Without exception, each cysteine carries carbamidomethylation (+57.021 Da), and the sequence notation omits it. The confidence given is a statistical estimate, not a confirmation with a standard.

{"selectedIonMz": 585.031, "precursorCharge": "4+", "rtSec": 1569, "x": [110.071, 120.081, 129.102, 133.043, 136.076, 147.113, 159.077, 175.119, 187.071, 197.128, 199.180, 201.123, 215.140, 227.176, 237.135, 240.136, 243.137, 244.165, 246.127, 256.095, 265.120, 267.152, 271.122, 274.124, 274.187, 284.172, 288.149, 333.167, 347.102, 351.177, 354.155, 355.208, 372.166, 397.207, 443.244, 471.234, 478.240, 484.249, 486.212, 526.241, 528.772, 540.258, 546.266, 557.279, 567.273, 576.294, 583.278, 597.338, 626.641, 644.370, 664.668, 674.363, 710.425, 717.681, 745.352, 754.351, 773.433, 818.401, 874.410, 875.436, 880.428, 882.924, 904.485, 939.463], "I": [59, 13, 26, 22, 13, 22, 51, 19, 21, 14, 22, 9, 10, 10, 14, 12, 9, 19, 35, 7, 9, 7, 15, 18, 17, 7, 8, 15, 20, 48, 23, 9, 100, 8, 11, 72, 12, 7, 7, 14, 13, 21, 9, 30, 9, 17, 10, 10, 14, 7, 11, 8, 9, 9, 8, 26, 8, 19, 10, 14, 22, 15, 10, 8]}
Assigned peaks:
mz,ion
147.113,y1+
284.172,y2+
355.208,y3+
484.249,y4+
597.338,y5+
710.425,y6+
754.351,y13++
818.401,y14++
882.924,y15++
939.463,y16++
626.641,y16+++
717.681,y18+++
187.071,b2+
347.102,b3+
129.102,y1-H2O+
745.352,y13-H2O++
874.410,y15-NH3++
159.077,a2+
110.071,imm H
133.043,imm C(cam)
Peptide matches:
1) DACIIEKGEEQCGHLIEAHK [secure, 99%]
Mods: only the fixed ones
Intensity explained: 32%
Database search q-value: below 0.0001
Precursor neutral mass: 2336.095 Da

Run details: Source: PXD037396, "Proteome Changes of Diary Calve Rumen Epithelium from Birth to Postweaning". Derived from Bos taurus. Proteolysis was carried out with trypsin. Spectra were recorded on Q Exactive HF using HCD fragmentation.